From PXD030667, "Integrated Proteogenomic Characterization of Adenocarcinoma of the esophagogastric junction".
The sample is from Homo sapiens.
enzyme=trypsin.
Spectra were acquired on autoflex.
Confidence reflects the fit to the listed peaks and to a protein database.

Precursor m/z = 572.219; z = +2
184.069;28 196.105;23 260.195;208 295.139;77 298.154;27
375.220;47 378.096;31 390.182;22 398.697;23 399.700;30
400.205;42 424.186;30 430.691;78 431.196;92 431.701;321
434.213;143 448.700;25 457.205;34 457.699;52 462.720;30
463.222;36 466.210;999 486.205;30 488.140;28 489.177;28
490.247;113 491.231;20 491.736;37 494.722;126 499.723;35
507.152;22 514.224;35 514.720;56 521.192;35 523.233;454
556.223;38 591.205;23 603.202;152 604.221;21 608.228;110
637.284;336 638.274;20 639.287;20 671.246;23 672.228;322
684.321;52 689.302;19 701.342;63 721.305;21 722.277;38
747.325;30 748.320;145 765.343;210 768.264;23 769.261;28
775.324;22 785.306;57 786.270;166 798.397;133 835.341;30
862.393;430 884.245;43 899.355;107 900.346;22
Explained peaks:
184.07 → b(3)-98
260.20 → y(2)
375.22 → y(3)
378.10 → internal M(ox)DD
399.70 → y(7)-64^2+
431.70 → y(7)^2+
466.21 → y(8)-98^2+
490.25 → y(4)
494.72 → y(9)-98^2+
507.15 → b(5)
523.23 → precursor-98^2+
556.22 → b(6)-98
603.20 → internal PQM(ox)DD
637.28 → y(5)
671.25 → b(7)-98
701.34 → y(6)-64
747.33 → y(6)-18
748.32 → y(6)-17
765.34 → y(6)
786.27 → b(8)-98
798.40 → y(7)-64
862.39 → y(7)
884.25 → b(8)
899.36 → b(9)-98
What it could be: {"GGS(ph)PQM(ox)DDIK": 0.99}
PTMs: phosphorylation on S3 and oxidation on M6 | Monoisotopic mass: 1142.4315 Da | Intensity explained: 70% | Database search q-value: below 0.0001 | Protein's organism: Homo sapiens | Observed mass: 1142.423 Da | Residues the ladder does not order: G1-S3, I9-K10